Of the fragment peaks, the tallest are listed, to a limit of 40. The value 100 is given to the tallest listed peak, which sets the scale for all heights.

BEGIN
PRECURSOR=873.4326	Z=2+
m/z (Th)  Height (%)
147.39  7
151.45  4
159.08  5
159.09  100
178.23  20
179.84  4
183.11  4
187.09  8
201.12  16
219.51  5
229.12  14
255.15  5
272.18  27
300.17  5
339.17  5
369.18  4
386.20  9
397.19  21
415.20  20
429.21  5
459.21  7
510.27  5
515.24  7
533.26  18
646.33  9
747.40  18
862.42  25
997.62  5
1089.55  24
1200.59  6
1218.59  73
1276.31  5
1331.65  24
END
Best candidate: EVWIENIDTIEEQK
P(correct): 0.99
Modifications: none
Chemical formula: C77H120N18O28
Matched intensity: 83%
Bonds covered: 8 of 13
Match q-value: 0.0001
Protein: Large ribosomal subunit protein uL4m (LOC113497612, A0A7E5VXE2)
Residues: 56-69
Stretches of unproven order: E1-V2, N6-I7, E11-K14
Fragment annotation: Imm-W (159.09); a2 (201.12); b2 (229.12); WI-CO internal (272.18); WI internal (300.17); y3-H2O (386.20); b3-H2O (397.19); b3 (415.20); DTIE internal (459.21); b4-H2O (510.27); y4-H2O (515.24); y4 (533.26); y5 (646.33); y6 (747.40); y7 (862.42); y9 (1089.55); y10-H2O (1200.59); y10 (1218.59); y11 (1331.65)

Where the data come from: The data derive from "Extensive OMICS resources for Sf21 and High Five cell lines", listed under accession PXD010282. Organisms in this study: Spodoptera frugiperda and Trichoplusia ni. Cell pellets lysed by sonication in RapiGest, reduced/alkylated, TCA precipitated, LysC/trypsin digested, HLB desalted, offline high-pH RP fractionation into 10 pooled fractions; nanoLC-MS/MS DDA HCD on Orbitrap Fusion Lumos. Conditions of this sample: strain: High Five; material: cells; extract: tryptic peptides, high pH reversed-phase prefractionated; method: MaxQuant Andromeda peak list, HCD FTMS. The digestion used trypsin. The software merged each recognised isotope cluster into one peak at charge 1.